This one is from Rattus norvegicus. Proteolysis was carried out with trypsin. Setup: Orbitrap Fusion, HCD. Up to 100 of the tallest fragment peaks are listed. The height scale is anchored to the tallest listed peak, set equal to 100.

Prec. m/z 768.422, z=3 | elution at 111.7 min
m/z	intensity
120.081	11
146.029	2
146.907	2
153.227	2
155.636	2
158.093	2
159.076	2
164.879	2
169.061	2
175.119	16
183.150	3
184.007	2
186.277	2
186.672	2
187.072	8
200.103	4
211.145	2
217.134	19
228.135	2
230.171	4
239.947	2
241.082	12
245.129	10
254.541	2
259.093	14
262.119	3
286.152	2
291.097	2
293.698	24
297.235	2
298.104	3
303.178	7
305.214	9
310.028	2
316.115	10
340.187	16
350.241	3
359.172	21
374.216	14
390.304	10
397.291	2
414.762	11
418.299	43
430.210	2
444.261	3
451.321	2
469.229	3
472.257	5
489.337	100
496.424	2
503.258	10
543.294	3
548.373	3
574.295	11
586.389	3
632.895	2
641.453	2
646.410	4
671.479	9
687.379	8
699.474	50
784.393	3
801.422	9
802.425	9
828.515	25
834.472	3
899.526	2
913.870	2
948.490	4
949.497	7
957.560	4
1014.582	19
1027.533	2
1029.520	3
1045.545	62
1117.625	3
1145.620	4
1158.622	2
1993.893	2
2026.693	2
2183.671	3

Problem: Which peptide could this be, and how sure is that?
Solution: [+304.2071]-IAPLEEGMLPFNLAEAQR
Match confidence: confident, 99%

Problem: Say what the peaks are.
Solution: b2 at 489.337 | y9 at 1045.545 | b4 at 699.474 | b1 at 418.299 | b5 at 828.515 | int(PFN) at 359.172 | int(PF-CO) at 217.134 | b7 at 1014.582 | y1 at 175.119 | int(PLE) at 340.187 | int(EE) at 259.093 | y3 at 374.216 | int(EE-H2O) at 241.082 | imm(F) at 120.081 | y5 at 574.295 | a1 at 390.304 | int(PF) at 245.129 | y4 at 503.258 | int(EEG) at 316.115 | a4 at 671.479 | whole tag at 305.214 | y7 iso1 at 802.425 | y7 at 801.422 | y6 at 687.379 | int(EG) at 187.072 | y2 at 303.178 | int(LPFN) at 472.257 | b8 at 1145.620 | y8 at 948.490 | b6 at 957.560 | int(AQ) at 200.103 | int(FN) at 262.119 | int(PL-CO) at 183.150 | b3 at 586.389 | int(EEG-H2O) at 298.104 | y7-NH3 at 784.393 | int(PLEE) at 469.229 | int(PFNLA) at 543.294 | a8 at 1117.625 | y2-NH3 at 286.152 | int(PL) at 211.145 | y9-H2O at 1027.533 | y10 at 1158.622 | int(EG-H2O) at 169.061 | y1-NH3 at 158.093 | int(EG-CO) at 159.076 | int(NL) at 228.135

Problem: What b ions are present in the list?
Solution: b1, b2, b3, b4, b5, b6, b7 and b8.

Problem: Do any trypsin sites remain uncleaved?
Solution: No missed cleavages.

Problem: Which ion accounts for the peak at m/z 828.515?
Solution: m/z 828.515 is assigned as b5, that is, the first 5 residues (IAPLE), charge 1+.

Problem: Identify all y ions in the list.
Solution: y1, y2, y3, y4, y5, y6, y7, y8, y9 and y10.